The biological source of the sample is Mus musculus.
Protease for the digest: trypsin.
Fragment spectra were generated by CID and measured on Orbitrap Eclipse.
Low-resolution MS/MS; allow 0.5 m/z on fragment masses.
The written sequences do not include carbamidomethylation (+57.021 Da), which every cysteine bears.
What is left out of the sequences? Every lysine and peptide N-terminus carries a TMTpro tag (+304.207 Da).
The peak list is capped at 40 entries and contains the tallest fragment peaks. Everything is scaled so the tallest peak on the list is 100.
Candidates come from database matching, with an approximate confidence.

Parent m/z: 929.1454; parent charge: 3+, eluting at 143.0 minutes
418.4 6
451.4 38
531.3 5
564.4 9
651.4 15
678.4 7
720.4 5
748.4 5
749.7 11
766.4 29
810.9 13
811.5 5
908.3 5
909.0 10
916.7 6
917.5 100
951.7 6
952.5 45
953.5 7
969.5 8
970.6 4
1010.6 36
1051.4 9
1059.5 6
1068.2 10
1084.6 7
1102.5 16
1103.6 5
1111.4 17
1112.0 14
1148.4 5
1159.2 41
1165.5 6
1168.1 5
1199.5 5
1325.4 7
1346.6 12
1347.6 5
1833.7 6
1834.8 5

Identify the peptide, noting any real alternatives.
LLFAGYDDFNCNVWDSLK
Probability correct: 99%

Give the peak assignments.
418.4 b1, 451.4 y1, 531.3 b2, 564.4 y2, 651.4 y3, 678.4 b3, 720.4 y9^2+, 748.4 y4-18, 766.4 y4, 810.9 b11^2+, 909.0 y12^2+, 917.5 b13^2+, 952.5 y5, 953.5 y5 iso1, 969.5 b6, 970.6 b6 iso1, 1010.6 b14^2+, 1051.4 y6, 1068.2 b15^2+, 1084.6 b7, 1102.5 b16-18^2+, 1111.4 b16^2+, 1159.2 b17-18^2+, 1165.5 y7, 1168.1 b17^2+, 1199.5 b8, 1346.6 b9, 1347.6 b9 iso1, 1833.7 b13, 1834.8 b13 iso1